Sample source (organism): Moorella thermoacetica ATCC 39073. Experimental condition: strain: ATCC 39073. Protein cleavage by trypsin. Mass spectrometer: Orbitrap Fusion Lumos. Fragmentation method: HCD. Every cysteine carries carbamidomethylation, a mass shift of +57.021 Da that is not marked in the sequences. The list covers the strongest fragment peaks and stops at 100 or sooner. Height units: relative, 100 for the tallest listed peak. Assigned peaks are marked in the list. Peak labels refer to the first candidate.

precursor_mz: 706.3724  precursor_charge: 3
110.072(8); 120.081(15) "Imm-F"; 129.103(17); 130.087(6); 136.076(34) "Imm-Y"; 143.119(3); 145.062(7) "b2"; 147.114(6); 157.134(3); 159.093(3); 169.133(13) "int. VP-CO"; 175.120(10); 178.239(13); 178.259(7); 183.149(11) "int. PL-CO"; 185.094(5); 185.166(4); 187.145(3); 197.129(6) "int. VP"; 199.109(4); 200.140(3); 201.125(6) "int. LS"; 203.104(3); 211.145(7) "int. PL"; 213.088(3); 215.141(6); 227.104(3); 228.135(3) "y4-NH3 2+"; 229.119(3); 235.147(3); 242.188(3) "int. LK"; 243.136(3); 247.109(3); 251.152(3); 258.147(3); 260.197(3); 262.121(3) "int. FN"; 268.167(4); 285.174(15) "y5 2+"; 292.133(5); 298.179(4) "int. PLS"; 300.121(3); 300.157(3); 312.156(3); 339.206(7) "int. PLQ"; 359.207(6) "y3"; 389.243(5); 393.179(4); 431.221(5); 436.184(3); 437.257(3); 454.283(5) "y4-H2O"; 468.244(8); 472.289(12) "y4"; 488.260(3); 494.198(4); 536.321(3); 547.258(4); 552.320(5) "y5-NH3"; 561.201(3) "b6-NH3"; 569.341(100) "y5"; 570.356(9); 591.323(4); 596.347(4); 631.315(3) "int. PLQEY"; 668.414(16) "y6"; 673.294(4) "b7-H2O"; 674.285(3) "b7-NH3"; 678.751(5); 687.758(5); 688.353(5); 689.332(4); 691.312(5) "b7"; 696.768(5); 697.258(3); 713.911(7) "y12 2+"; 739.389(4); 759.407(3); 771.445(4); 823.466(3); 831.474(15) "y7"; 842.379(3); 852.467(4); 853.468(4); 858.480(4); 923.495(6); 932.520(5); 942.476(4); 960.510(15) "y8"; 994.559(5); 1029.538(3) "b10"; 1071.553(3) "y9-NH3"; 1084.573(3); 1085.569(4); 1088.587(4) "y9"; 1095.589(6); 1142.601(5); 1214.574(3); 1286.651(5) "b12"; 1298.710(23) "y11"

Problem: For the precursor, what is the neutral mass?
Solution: With 1.00728 as the proton mass, (m/z − 1.00728) × 3 = 2116.095 Da.

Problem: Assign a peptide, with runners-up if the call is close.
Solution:
#1 SGDGFNLKPLQEYVPLSRP 99%